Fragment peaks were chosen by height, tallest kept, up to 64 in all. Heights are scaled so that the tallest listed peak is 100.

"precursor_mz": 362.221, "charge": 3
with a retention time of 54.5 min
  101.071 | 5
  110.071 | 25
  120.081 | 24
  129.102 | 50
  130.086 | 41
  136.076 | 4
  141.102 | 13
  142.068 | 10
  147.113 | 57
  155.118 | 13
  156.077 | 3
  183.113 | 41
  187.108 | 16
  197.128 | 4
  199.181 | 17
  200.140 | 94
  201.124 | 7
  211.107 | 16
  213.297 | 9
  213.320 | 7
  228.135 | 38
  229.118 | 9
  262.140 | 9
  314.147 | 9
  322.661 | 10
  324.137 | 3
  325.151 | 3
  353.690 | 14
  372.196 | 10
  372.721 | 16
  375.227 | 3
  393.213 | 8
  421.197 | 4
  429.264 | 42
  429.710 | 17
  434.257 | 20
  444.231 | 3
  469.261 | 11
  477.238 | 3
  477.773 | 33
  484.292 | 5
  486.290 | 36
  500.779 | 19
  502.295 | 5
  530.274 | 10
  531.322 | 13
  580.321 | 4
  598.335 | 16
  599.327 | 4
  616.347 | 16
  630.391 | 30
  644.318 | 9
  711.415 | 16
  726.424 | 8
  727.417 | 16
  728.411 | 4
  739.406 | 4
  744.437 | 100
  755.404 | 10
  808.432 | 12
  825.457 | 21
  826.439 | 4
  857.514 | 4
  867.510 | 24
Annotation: 147.113 [y1 +K], 262.140 [y2 +D], 375.227 [y3 +L], 531.322 [y4 +R], 630.391 [y5 +V], 744.437 [y6 +N], 372.721 [y6++], 857.514 [y7 +L], 429.264 [y7++], 486.290 [y8++ +N], 228.135 [b2 +IN], 129.102 [y1-H2O], 130.086 [y1-NH3], 726.424 [y6-H2O], 727.417 [y6-NH3], 477.773 [y8-NH3++], 211.107 [b2-NH3], 200.140 [a2], 201.124 [internal-LD-CO], 229.118 [internal-LD], 484.292 [internal-VRLD]
Peptide candidates:
  INLNVRLDK: high, 99%
Intensity explained: 56%
Bonds covered: 8 of 8
Measured neutral mass: 1083.641 Da
Residues whose order the peaks leave open: none

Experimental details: The sample under study is from Mus musculus. Sample details: strain: C57BL/10J; extract: SDS lysate, MED FASP LysC and trypsin digest. The enzyme used for digestion was trypsin. Tandem mass spectra were obtained on Q Exactive HF by means of HCD fragmentation.